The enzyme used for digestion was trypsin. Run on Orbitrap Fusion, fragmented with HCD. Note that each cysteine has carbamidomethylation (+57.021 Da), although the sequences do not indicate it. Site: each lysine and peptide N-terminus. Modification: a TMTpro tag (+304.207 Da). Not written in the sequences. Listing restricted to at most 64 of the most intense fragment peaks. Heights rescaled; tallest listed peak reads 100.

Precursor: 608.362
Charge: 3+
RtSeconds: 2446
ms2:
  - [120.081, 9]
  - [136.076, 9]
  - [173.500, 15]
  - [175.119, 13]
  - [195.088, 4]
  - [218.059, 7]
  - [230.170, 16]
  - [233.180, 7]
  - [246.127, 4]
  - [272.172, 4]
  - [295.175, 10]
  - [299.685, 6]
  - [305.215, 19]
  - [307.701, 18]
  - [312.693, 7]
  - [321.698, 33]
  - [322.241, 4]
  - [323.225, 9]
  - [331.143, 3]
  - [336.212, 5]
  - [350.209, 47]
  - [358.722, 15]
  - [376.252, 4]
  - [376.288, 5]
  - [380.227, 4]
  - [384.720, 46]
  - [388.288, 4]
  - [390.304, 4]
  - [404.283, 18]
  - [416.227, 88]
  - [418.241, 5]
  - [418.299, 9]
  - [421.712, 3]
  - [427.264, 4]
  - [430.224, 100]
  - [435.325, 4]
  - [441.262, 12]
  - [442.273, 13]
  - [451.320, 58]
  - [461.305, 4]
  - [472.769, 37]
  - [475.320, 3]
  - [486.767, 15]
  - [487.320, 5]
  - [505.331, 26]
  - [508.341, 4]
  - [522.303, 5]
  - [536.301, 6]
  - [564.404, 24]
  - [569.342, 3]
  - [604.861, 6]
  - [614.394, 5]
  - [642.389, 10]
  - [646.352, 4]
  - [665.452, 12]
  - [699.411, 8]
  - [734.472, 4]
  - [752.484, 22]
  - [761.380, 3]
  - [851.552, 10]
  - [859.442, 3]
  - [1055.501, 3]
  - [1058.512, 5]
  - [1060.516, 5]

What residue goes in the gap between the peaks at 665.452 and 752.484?
The step is 87.032; serine (S) has residue mass 87.032 and matches it.

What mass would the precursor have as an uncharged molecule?
M = (m/z − 1.00728) × 3 = 1822.064 Da.

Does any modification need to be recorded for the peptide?
Nope.

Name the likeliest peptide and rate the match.
VTHGCIVSTIK
Certainty: 99%

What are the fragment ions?
195.088 -> int(HG), 218.059 -> int(GC), 305.215 -> cleaved tag, 312.693 -> b(3)-H2O++, 321.698 -> b(3)++, 331.143 -> int(GCI), 350.209 -> b(4)++, 376.288 -> a(1)+, 404.283 -> b(1)+, 430.224 -> b(5)++, 451.320 -> y(1)+, 486.767 -> b(6)++, 487.320 -> b(2)-H2O+, 505.331 -> b(2)+, 536.301 -> b(7)++, 564.404 -> y(2)+, 614.394 -> a(3)+, 642.389 -> b(3)+, 665.452 -> y(3)+, 699.411 -> b(4)+, 734.472 -> y(4)-H2O+, 752.484 -> y(4)+, 851.552 -> y(5)+, 859.442 -> b(5)+